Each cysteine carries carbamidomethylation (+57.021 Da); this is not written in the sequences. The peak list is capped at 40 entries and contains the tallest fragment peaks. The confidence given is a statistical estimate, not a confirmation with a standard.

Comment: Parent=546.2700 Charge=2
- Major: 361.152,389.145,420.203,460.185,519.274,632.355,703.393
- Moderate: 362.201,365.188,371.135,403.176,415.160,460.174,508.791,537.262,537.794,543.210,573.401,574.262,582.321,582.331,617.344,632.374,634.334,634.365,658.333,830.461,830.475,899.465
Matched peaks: 361.152 a4 | 371.135 b4-H2O | 389.145 b4 | 403.176 y3-NH3 | 420.203 y3 | 460.185 b5 | 519.274 y4 | 537.262 prec-H2O++ | 632.355 y5 | 703.393 y6
Peptide: [-17.0265]-QGGYALVNMR - 90%
Modified residues: cyclisation to pyroglutamate on the N-terminus
Molecular formula: C47H74N14O14S
Theoretical neutral mass: 1090.5230 Da
Mass error: +2.3 ppm
Intensity explained: 74%
Bonds covered: 4 of 9
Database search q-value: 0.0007
Order taken from the database: Q1-Y4, N8-R10

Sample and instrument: Enzyme: trypsin. The spectra were recorded on timsTOF HT.